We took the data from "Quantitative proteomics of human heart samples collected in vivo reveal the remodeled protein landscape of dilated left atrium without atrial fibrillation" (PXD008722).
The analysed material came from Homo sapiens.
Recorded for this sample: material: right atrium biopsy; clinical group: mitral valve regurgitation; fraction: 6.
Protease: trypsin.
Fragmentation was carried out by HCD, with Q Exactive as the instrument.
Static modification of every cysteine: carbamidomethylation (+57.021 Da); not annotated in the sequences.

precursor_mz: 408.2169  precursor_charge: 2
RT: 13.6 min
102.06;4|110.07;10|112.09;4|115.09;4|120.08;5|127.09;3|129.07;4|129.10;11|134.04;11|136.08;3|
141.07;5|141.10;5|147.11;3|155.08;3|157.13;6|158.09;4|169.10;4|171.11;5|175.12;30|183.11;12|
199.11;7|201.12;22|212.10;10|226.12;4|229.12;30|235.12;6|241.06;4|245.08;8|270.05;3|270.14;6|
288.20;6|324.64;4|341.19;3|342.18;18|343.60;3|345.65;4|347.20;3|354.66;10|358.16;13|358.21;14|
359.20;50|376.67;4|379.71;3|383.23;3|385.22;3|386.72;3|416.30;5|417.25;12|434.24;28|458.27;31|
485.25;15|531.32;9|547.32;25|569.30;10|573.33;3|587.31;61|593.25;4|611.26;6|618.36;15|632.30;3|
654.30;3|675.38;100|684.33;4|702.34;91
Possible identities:
  IDEVPSR: high, 99%
Modified residues: none | Elemental formula: C34H58N10O13 | Calculated mass: 814.4185 Da | Matched intensity: 48% | Source protein: Coiled-coil domain-containing protein 93 (CCDC93, Q567U6) | Protein positions: 485-491
Fragment matches:
- y1, 175.12
- y3, 359.20
- y4, 458.27
- y5, 587.31
- y6, 702.34
- b2, 229.12
- b3, 358.16
- y1-NH3, 158.09
- y3-H2O, 341.19
- y3-NH3, 342.18
- y5-H2O, 569.30
- y6-H2O, 684.33
- a2, 201.12
- int. DE, 245.08
- Imm-E, 102.06
- Imm-R-NH3, 112.09